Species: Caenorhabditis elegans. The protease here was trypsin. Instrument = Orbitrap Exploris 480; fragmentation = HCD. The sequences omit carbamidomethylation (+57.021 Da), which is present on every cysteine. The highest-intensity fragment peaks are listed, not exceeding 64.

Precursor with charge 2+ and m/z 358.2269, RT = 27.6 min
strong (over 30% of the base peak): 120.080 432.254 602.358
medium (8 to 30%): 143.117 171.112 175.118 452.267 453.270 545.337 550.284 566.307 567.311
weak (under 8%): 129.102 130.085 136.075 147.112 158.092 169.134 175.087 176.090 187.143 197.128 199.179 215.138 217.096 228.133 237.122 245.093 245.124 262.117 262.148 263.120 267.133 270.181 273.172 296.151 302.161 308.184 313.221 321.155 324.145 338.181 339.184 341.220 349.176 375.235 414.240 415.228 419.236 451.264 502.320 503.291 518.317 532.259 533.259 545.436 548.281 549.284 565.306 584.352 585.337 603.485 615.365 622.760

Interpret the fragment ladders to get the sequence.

Neutral mass 714.439 Da (precursor m/z 358.2269, 2+).

In the y series, reading runs from the C-terminus and begins at water plus a proton (19.018):
y1 175.118: +156.100 = R
y2 262.148: +87.030 = S
y3 375.235: +113.087 = L/I
y4 432.254: +57.019 = G
y5 545.337: +113.083 = L/I
y6 602.358: +57.021 = G
Subtract the last y ion from the whole peptide (MH+): 113.09 = L/I

b ladder from the N-terminus, baseline proton = 1.007:
b2 171.112: +170.105 = a gap that may be A + V, or G + L/I (this step gives no order)
b4 341.220: +170.108 = a gap that may be A + V, or G + L/I (this step gives no order)
What remains between the final b ion and the whole peptide (MH+, less water)? 356.22 = unidentified residues

Spectrum assigned to IGLGISR (calc. 714.439 Da). Caveat: nothing in these steps tells L from I.

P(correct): 99%
Labelled peaks: 602.358 is y6, 432.254 is y4, 545.337 is y5, 171.112 is b2, 175.118 is y1, 143.117 is a2, 375.235 is y3, 245.124 is y2-NH3, 262.148 is y2, 273.172 is y5^2, 585.337 is y6-NH3, 158.092 is y1-NH3, 228.133 is internal-GLG, 584.352 is y6-H2O, 341.220 is b4, 414.240 is y4-H2O, 313.221 is a4, 415.228 is y4-NH3